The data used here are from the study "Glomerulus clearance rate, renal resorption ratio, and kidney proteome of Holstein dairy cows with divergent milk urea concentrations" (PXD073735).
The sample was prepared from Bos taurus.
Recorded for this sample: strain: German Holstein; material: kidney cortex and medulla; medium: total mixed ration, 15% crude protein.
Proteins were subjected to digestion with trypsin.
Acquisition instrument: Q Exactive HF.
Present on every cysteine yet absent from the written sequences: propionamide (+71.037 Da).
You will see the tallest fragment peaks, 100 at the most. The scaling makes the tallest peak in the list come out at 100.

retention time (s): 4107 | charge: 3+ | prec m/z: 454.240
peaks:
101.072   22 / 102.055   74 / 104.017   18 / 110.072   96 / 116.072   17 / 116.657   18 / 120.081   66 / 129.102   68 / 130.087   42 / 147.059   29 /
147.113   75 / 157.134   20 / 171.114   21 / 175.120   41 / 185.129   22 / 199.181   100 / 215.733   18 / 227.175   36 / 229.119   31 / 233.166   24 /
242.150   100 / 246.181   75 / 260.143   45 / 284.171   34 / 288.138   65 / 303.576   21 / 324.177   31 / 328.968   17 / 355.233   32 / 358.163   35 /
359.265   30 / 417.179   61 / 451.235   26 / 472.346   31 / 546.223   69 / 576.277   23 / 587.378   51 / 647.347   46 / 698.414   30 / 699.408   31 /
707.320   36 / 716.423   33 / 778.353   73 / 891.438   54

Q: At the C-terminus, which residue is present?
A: The residue is lysine (K).

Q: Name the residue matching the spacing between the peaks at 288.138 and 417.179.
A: Observed 129.041, residue mass 129.043, matched to glutamate (E).

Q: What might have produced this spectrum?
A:
1. CLEEVEDLIVK, 99%

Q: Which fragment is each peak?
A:
immonium E: 102.055
y1-H2O: 129.102
y1-NH3: 130.087
a1: 147.059
y1: 147.113
y2: 246.181
a2: 260.143
b2: 288.138
internal-EEV: 358.163
y3: 359.265
b3: 417.179
y4: 472.346
b4: 546.223
y5: 587.378
y6-H2O: 698.414
y6: 716.423

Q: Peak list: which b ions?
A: b2, b3 and b4.

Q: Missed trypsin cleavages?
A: None were missed.

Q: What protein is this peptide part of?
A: 4-aminobutyrate aminotransferase, mitochondrial (ABAT, Q9BGI0), residues 269 to 279.